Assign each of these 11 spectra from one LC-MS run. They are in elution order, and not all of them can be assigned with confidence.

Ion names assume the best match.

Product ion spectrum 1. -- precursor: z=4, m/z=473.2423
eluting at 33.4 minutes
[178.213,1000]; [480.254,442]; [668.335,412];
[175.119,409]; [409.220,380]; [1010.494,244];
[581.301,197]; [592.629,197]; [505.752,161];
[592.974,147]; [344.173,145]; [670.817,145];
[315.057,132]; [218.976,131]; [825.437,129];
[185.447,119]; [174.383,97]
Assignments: 175.119 y1, 409.220 y3, 480.254 y4, 505.752 y10^2+, 581.301 y5, 668.335 y6, 670.817 y13^2+, 1010.494 y10
Best hit: K[GG]VAHSDKPGSTSTASFR (confidence 65%); KVAHSDK[GG]PGSTSTASFR (confidence 25%)
Source protein: Vesicle-associated membrane protein-associated protein A (VAPA, Q9P0L0); Taxon: Homo sapiens

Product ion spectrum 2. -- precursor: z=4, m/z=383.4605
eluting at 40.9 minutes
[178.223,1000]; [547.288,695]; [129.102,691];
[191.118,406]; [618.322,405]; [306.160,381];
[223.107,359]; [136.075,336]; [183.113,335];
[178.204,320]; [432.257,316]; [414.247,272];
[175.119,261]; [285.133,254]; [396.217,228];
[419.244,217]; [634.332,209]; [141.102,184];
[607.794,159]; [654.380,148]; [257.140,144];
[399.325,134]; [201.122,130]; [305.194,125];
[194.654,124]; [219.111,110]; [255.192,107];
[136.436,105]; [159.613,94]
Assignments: 175.119 y1, 306.160 y2, 419.244 y3, 634.332 y5
Best hit: KIEK[GG]FHSQLMR (confidence 80%); K[GG]IEKFHSQLMR (confidence 10%)
Source protein: Signal recognition particle 9 kDa protein (SRP9, P49458); Taxon: Homo sapiens

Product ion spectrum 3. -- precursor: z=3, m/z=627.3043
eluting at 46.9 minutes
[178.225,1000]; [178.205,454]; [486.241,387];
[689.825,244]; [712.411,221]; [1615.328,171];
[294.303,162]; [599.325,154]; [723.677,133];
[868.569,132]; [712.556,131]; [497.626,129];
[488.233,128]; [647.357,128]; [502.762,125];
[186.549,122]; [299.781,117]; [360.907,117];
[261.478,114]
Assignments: 486.241 y4, 502.762 y8^2+, 599.325 y5, 689.825 y11^2+, 712.411 y6
Best hit: TTGK[GG]MENYELIHSSR (confidence 90%)
Elemental formula: C78H126N24O28S; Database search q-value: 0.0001; Source protein: Nischarin (NISCH, Q9Y2I1); Taxon: Homo sapiens

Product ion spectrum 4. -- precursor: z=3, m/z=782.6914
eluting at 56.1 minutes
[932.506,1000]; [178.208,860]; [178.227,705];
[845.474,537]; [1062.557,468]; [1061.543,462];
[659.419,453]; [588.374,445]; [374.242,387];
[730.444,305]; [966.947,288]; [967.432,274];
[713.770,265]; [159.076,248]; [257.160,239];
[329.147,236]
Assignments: 159.076 b2, 257.160 y2-18, 329.147 b4-18, 374.242 y3, 588.374 y5, 659.419 y6, 730.444 y7, 845.474 y8, 932.506 y9, 1061.543 y10
Best hit: TGSTSSK[GG]EDDYESDAATIVQK (confidence 90%)
Elemental formula: C95H152N26O43; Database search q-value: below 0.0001; Source protein: E3 ubiquitin-protein ligase UBR4 (UBR4, Q5T4S7); Taxon: Homo sapiens

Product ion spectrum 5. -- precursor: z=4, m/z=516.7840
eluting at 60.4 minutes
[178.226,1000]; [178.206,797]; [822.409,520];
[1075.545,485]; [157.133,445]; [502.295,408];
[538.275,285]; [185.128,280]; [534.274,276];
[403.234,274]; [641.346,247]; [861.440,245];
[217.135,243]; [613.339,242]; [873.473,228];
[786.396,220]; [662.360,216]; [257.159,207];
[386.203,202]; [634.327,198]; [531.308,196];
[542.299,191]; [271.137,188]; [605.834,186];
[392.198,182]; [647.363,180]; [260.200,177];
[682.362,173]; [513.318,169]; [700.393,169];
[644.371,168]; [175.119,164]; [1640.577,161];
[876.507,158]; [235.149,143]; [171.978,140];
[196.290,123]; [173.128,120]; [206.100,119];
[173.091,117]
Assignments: 257.159 y2-18, 386.203 y3-17, 392.198 PFF internal, 403.234 y3, 502.295 y4, 534.274 PFFAA internal, 538.275 y8^2+, 647.363 PFFAAI internal, 861.440 y14^2+, 873.473 y6, 876.507 b8, 1075.545 y8
Best hit: ITKPFFAAISDEK[GG]VQQK (confidence 90%)
Elemental formula: C94H150N24O28; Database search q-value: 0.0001; Source protein: HEAT repeat-containing protein 1 (HEATR1, Q9H583); Taxon: Homo sapiens

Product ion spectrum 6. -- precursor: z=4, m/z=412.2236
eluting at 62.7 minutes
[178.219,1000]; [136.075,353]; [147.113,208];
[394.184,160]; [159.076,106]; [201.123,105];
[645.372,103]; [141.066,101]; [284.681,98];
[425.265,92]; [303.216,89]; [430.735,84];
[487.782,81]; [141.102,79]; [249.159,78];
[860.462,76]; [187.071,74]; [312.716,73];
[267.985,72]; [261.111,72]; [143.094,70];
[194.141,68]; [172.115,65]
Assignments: 147.113 y1, 159.076 a2, 187.071 b2, 430.735 y7^2+, 645.372 y5, 860.462 y7
Best hit: ADLK[GG]MLTNHTFIK (confidence 90%)
Elemental formula: C73H120N20O21S; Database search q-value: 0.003; Source protein: Dual specificity mitogen-activated protein kinase kinase 2 (MAP2K2, P36507); Taxon: Homo sapiens

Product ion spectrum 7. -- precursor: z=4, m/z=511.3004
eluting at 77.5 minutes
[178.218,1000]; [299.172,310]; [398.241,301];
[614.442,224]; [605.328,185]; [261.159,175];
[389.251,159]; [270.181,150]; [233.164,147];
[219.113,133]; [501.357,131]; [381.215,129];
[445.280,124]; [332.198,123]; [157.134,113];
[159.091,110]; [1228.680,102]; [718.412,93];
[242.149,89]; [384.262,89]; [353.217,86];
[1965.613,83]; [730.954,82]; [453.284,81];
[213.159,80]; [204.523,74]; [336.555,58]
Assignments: 159.091 imm. W, 233.164 a2, 242.149 LAG internal, 261.159 b2, 332.198 b3, 389.251 y2, 445.280 b4, 605.328 y4, 718.412 y5, 1228.680 y9
Best hit: IFALLAGKPVWQLSEK[GG]K (confidence 90%)
Elemental formula: C97H156N24O24; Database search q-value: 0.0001; Source protein: Nuclear pore complex protein Nup98-Nup96 (NUP98, P52948); Taxon: Homo sapiens

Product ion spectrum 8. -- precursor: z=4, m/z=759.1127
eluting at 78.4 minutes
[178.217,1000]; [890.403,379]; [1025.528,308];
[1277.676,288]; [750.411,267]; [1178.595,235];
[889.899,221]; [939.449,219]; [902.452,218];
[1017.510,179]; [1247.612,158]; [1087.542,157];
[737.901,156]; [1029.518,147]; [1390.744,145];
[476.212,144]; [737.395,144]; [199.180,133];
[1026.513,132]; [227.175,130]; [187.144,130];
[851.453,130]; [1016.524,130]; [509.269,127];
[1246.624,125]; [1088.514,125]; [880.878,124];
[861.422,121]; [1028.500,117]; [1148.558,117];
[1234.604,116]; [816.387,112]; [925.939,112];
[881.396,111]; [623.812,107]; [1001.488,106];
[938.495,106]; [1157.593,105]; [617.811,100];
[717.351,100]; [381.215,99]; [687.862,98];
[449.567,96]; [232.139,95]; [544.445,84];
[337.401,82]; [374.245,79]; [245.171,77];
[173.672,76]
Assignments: 381.215 y3, 509.269 y4, 750.411 y6, 816.387 b13-18^2+, 851.453 y7, 881.396 b14-17^2+, 889.899 b14^2+, 890.403 b14^2+ isotope, 938.495 y8, 939.449 b15^2+, 1025.528 y9
Best hit: EYEK[GG]QRFPLGGDDEVMSSTLQQFSK (confidence 90%)
Elemental formula: C131H201N35O46S; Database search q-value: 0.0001; Source protein: DCC-interacting protein 13-alpha (APPL1, Q9UKG1); Taxon: Homo sapiens

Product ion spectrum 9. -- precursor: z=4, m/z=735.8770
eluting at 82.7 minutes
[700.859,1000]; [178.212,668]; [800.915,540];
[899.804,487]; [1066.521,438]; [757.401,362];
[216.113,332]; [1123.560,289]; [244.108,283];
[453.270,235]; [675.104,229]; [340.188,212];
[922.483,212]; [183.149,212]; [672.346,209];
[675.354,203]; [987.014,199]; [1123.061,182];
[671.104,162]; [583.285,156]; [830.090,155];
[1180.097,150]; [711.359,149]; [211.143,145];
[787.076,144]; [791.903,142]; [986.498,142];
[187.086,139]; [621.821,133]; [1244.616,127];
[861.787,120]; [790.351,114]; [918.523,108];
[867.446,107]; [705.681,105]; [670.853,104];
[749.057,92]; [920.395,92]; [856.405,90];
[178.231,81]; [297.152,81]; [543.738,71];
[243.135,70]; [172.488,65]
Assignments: 183.149 PL-28 internal, 211.143 PL internal, 216.113 a2, 243.135 LE internal, 244.108 b2, 340.188 PLE internal, 453.270 PLEL internal, 583.285 b5, 621.821 y12^2+, 672.346 y13^2+, 675.104 y24^4+, 675.354 y24^4+ isotope, 700.859 y14^2+, 711.359 y19^3+, 749.057 y20^3+, 757.401 y15^2+, 791.903 y16-18^2+, 800.915 y16^2+, 867.446 y23^3+, 899.804 y24^3+, 986.498 y18^2+, 1066.521 y19^2+, 1123.061 y20^2+, 1123.560 y20^2+ isotope
Best hit: GWPLELLC[Carbamidomethyl]EK[GG]SIGTANRPMGAGEALR (confidence 90%)
Elemental formula: C126H206N38O39S2; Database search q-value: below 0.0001; Source protein: Interleukin enhancer-binding factor 3 (ILF3, Q12906); Taxon: Homo sapiens

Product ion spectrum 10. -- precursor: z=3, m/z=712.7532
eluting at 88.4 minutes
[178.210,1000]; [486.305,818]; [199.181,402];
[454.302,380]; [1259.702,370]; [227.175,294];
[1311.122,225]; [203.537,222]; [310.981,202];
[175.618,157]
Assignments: 199.181 a2, 227.175 b2, 454.302 b4, 1259.702 y10
Best hit: ILLNPVQVFDVTK[GG]TPPIK (confidence 55%)

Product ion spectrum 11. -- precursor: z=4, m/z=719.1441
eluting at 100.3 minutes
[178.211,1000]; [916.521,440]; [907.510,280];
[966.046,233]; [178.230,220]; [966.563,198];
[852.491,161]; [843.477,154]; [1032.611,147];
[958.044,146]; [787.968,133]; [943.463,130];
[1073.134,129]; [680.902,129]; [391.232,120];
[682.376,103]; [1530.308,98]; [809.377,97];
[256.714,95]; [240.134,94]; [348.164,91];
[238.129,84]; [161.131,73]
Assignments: 391.232 y3, 680.902 y11^2+, 787.968 y13^2+, 843.477 y14-17^2+, 907.510 y15-18^2+, 916.521 y15^2+, 943.463 b8, 966.046 y16^2+, 1032.611 y8
Best hit: VNQWTTNVVEQTLSQLTK[GG]LGKPFK (confidence 45%); VNQWTTNVVEQTLSQLTKLGK[GG]PFK (confidence 45%)
Source protein: Dynein light chain Tctex-type 1 (DYNLT1, P63172); Taxon: Homo sapiens

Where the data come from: The sample is from Homo sapiens. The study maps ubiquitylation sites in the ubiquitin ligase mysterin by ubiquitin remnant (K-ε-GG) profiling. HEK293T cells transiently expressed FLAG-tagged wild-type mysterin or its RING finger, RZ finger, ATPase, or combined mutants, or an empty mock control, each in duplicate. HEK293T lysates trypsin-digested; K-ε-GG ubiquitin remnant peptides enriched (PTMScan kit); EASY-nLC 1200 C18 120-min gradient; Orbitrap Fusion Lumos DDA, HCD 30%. Sample conditions: strain: HEK293T; material: cells; genotype: mysterin RING finger and ATPase mutant (H4014N/K2426A/K2775A) overexpression; extract: K-ε-GG ubiquitin remnant peptide enrichment. The digest was prepared with trypsin. Mass spectrometer: Orbitrap Fusion Lumos. Fragmentation method: HCD.